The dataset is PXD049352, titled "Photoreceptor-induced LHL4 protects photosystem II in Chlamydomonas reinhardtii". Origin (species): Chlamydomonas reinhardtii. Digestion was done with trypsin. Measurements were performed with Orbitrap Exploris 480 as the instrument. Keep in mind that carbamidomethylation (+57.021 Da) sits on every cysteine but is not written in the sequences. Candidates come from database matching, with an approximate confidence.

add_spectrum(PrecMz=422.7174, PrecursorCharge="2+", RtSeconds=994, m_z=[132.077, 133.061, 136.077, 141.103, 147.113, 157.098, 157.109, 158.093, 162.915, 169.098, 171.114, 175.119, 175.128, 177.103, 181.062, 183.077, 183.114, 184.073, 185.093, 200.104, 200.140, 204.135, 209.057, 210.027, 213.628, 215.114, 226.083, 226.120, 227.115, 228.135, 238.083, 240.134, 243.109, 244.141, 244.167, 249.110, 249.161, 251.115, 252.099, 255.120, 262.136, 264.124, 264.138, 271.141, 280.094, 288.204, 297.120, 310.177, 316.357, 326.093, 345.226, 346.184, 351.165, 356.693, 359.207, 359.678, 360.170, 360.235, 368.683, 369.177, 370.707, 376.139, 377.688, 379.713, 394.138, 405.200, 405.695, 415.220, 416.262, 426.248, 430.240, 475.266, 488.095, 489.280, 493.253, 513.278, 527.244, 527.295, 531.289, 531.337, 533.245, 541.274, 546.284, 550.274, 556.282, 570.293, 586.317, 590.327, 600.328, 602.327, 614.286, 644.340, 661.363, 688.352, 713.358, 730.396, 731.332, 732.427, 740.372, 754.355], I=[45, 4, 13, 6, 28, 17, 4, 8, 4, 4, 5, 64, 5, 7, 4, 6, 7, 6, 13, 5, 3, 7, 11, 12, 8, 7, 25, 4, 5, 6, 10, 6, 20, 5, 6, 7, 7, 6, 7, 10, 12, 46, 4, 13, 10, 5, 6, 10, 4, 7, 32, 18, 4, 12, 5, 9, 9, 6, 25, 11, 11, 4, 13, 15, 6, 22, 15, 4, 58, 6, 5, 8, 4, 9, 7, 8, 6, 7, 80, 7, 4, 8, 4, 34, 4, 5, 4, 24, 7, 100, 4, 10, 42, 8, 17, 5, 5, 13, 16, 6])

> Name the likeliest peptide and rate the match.
1. NQADAGLR (prob. 0.99)

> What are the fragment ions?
[(602.327, "y6"), (531.289, "y5"), (175.119, "y1"), (416.262, "y4"), (345.226, "y3"), (226.083, "b2-NH3"), (243.109, "b2"), (713.358, "y7-NH3"), (356.693, "y7-H2O++"), (158.093, "y1-NH3"), (513.278, "y5-H2O"), (215.114, "a2"), (297.120, "b3-NH3"), (288.204, "y2"), (157.109, "y1-H2O")]

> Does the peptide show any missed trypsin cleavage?
Missed cleavages: none.

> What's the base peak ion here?
The ion observed at m/z 602.327 is y6. It represents the last 6 residues (ADAGLR), charge 1+.

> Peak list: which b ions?
b2.